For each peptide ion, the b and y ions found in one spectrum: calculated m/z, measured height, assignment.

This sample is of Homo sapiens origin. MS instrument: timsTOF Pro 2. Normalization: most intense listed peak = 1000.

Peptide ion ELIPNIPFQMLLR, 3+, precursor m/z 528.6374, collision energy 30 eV
243.1339; 319 b2+
288.2030; 534 y2+
452.7573; 466 y7++
453.2708; 155 b4+
532.3276; 390 y4+
567.3137; 562 b5+
614.8472; 657 y10++
660.3862; 1000 y5+
680.3978; 327 b6+
807.4545; 801 y6+
904.5073; 865 y7+
1017.5914; 490 y8+

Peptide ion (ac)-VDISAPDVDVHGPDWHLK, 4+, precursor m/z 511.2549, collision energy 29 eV
260.1969; 472 y2+
397.2558; 497 y3+
457.2293; 277 b4+
495.2512; 893 y8++
528.2664; 1000 b5+
544.7855; 239 y9++
583.3351; 368 y4+
602.2989; 362 y10++
651.8331; 189 y11++
709.3466; 286 y12++
740.3461; 415 b7+
795.4148; 698 y6+
852.4363; 494 y7+
989.4952; 289 y8+

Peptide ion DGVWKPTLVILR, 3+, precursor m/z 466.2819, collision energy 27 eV
272.1241; 851 b3+
288.2030; 732 y2+
401.2871; 881 y3+
458.2034; 798 b4+
470.3211; 1000 y8++
500.3555; 804 y4+
563.3608; 589 y9++
613.4396; 917 y5+
714.4872; 447 y6+
784.3988; 631 b7+
811.5400; 583 y7+
897.4829; 548 b8+
939.6349; 363 y8+

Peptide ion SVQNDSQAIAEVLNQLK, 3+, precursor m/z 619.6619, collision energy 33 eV
429.2092; 448 b4+
502.2984; 708 y4+
544.2361; 646 b5+
615.3824; 736 y5+
631.2682; 325 b6+
714.4509; 1000 y6+
759.3268; 335 b7+
830.3639; 288 b8+
843.4935; 528 y7+
914.5306; 901 y8+
1014.4850; 387 b10+
1027.6146; 623 y9+
1098.6517; 382 y10+
1143.5277; 684 b11+

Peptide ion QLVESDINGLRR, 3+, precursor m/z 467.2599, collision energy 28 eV
308.1879; 524 y5++
364.7299; 492 y6++
444.3041; 317 y3+
465.7594; 943 y8++
530.2807; 918 y9++
579.8149; 1000 y10++
615.3685; 569 y5+
636.3569; 565 y11++
672.3199; 463 b6+
930.5115; 264 y8+
1059.5542; 276 y9+